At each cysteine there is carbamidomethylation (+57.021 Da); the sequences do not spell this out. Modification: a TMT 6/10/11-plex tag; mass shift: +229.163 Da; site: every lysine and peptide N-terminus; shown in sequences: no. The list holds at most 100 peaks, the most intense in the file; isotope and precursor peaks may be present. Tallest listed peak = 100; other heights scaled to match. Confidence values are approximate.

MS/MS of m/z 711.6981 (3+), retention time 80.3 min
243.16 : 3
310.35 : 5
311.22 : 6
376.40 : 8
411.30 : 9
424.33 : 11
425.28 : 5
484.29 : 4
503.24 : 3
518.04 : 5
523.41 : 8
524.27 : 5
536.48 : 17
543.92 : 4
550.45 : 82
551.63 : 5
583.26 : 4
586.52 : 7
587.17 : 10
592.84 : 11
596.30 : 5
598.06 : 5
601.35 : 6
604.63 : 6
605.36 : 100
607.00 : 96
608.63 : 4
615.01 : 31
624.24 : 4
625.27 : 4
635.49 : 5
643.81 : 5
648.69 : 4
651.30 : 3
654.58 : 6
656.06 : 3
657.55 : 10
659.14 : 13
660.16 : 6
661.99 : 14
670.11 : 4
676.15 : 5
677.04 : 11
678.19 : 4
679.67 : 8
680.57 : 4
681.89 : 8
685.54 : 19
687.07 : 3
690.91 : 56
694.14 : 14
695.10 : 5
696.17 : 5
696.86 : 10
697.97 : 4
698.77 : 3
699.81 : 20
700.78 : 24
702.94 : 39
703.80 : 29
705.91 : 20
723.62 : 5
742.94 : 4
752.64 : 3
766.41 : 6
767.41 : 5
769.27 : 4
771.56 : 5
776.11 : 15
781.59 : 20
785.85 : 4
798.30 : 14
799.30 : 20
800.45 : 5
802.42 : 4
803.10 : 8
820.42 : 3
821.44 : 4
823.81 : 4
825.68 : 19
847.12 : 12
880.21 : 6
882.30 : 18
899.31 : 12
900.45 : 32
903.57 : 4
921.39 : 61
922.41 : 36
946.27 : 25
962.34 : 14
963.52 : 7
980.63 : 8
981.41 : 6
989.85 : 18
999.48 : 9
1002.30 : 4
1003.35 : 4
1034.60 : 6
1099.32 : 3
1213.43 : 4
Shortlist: {"NSASEEDHLPLQVLQSH": 0.99}
Chemical formula: C88[13C]4H146N25[15N]O32; Error: +1.1 ppm; Intensity explained: 38%; Bond coverage: 9 of 16; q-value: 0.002; From protein: Transient receptor potential cation channel subfamily V member 2 (Trpv2, Q9WTR1); Taxon: Mus musculus; Neutral mass: 2132.072 Da; Stretches of unproven order: N1-E6, P10-Q12
Fragment assignments:
243.16 y_2
518.04 y_9 2+
550.45 b_8 2+
583.26 y_5
586.52 y_10 2+
607.00 b_9 2+
643.81 y_11 2+
702.94 b_11-H2O 2+
705.91 precursor-H2O 3+
776.11 b_12 2+
825.68 b_13 2+
882.30 b_14 2+
921.39 y_8
922.41 y_8 13C
946.27 b_15 2+
962.34 b_7
963.52 b_7 13C
980.63 b_16-H2O 2+
989.85 b_16 2+
1034.60 y_9

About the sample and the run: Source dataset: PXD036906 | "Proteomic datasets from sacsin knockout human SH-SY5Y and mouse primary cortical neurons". The sample was prepared from Mus musculus. Proteolytic enzyme: trypsin. The spectra were recorded with CID fragmentation. MS2 resolution: low (0.5 m/z tolerance).